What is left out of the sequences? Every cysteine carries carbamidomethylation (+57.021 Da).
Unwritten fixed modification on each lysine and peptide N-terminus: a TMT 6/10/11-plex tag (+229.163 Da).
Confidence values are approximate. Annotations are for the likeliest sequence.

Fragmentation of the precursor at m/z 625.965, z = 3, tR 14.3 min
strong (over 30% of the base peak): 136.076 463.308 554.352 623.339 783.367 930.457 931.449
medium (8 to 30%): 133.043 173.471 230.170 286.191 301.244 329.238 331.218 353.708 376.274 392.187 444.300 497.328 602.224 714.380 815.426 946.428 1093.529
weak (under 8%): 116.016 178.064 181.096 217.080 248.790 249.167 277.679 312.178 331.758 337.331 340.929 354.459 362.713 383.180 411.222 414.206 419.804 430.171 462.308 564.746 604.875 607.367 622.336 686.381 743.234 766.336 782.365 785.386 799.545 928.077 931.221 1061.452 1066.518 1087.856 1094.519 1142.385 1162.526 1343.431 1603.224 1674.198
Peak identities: immonium C(cam) = 133.043; immonium Y = 136.076; TD internal = 217.080; cleaved tag = 230.170; a1 = 301.244; y3^2 = 312.178; b1 = 329.238; y1 = 376.274; y4-H2O^2 = 383.180; y4^2 = 392.187; y2 = 463.308; b3 = 497.328; b4 = 554.352; PAGCTD internal = 602.224; y3 = 623.339; a5 = 686.381; b5 = 714.380; y4-NH3 = 766.336; y4 = 783.367; b6 = 815.426; b7 = 930.457; y5 = 946.428; y6 = 1061.452; b8 = 1093.529; y7 = 1162.526
What it could be:
#1 VPAGCTDYCCSK | 0.99
Modifications: only the fixed ones
Elemental formula: C72[13C]8H128N18[15N]2O25S3
Theoretical neutral mass: 1874.8731 Da
Bonds covered: 10 of 11
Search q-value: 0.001
Residues the ladder does not order: P2-A3

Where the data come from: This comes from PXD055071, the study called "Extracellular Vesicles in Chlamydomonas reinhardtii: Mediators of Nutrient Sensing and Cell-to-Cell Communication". Origin (species): Chlamydomonas reinhardtii. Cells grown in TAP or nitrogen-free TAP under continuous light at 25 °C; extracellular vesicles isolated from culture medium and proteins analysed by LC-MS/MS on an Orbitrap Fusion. Experimental condition: material: extracellular vesicles from culture medium. The digesting enzyme was trypsin. MS/MS on Orbitrap Fusion, fragmentation by HCD.